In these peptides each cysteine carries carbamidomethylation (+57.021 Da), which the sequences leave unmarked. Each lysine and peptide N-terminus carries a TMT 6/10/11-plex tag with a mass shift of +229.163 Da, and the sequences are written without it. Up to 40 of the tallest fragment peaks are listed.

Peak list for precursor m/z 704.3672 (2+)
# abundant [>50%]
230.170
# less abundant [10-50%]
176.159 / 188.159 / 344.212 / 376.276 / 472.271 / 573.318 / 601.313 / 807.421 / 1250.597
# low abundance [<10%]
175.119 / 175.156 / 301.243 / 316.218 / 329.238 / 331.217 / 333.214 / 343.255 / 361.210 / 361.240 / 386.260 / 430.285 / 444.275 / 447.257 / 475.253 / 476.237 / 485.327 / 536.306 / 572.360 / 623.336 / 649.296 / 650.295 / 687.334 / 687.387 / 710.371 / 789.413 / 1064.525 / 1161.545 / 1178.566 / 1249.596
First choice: NQEPSSCK 99%
Modifications: only the fixed ones; Share of listed intensity explained: 66%; Backbone bonds with an ion: 7 of 7; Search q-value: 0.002; Source protein: PSME3-interacting protein (PSME3IP1, Q9GZU8); Residues whose order the peaks leave open: none
Identified fragments:
- y1, 376.276
- y2, 536.306
- y3, 623.336
- y4, 710.371
- y5, 807.421
- y7, 1064.525
- b1, 344.212
- b2, 472.271
- b3, 601.313
- y5-H2O, 789.413
- a1, 316.218
- a2, 444.275
- a3, 573.318
- intact tag, 230.170

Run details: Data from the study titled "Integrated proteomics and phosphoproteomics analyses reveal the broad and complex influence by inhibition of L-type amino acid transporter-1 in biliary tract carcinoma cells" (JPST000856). The sample was taken from Homo sapiens. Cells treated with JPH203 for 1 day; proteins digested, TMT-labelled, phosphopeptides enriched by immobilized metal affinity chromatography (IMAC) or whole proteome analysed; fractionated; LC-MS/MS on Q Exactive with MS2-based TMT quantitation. Digestion was done with trypsin. Recorded on Q Exactive.